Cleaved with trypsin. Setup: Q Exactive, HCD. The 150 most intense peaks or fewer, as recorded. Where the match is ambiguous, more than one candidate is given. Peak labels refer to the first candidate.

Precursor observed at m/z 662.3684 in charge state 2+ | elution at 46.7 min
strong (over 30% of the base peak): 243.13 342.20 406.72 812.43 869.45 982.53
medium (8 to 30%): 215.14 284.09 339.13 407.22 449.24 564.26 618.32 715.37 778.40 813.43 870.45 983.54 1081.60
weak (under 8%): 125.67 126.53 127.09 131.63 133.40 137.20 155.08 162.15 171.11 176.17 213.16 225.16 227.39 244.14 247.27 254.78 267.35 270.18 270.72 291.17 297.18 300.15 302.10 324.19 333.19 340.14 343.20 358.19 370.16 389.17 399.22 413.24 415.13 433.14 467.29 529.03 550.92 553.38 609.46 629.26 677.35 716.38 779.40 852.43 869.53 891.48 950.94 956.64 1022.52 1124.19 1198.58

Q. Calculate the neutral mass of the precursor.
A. From (m/z − 1.00728) × 2 we get 1322.722 Da.

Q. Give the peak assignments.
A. y3 at 333.19, y6 at 618.32, y7 at 715.37, y7^2 at 358.19, y8 at 812.43, y8^2 at 406.72, y9 at 869.45, y10 at 982.53, y11 at 1081.60, b2 at 243.13, b3 at 342.20, y9-NH3 at 852.43, b3-H2O at 324.19, a2 at 215.14, internal GP-CO at 127.09, internal GP at 155.08, internal LG at 171.11, internal VL at 213.16, internal VLG at 270.18, internal EVLG at 399.22, b2 isotope at 244.14, b3 isotope at 343.20, y8^2 isotope at 407.22, y7 isotope at 716.38, y8 isotope at 813.43, y9 isotope at 870.45, y10 isotope at 983.54

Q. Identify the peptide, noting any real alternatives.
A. IEVLGPPPTSGTR (confidence 99%)
Likely also present: EGDMITLDGTSGK, 2+, precursor 662.31. Ions: y3 at 291.17, b3 at 302.10, b4 at 433.14, y5 at 449.24, y6 at 564.26, y7 at 677.35, y8 at 778.40, y9 at 891.48, y10 at 1022.52